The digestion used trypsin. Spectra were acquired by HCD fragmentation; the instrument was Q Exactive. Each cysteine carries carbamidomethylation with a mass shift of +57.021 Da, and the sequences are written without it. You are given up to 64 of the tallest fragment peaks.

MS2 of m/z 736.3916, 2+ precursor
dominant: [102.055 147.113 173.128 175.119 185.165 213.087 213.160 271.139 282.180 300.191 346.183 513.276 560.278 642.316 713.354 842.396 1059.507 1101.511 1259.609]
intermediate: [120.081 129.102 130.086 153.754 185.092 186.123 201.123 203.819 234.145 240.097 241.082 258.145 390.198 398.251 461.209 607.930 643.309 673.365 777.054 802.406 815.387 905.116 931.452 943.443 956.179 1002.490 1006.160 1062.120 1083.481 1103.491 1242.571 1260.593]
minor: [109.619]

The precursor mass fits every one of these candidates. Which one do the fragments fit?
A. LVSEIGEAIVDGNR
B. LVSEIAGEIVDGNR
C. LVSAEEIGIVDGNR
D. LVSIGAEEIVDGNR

D, that is, LVSIGAEEIVDGNR.

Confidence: 99%
Peak identities:
| m/z | ion |
|---|---|
| 102.055 | imm(E) |
| 173.128 | internal-SI-CO |
| 175.119 | y1+ |
| 185.165 | a2+ |
| 201.123 | internal-SI |
| 213.160 | b2+ |
| 258.145 | internal-SIG |
| 282.180 | b3-H2O+ |
| 300.191 | b3+ |
| 346.183 | y3+ |
| 461.209 | y4+ |
| 560.278 | y5+ |
| 673.365 | y6+ |
| 802.406 | y7+ |
| 931.452 | y8+ |
| 1002.490 | y9+ |
| 1059.507 | y10+ |
| 1259.609 | y12+ |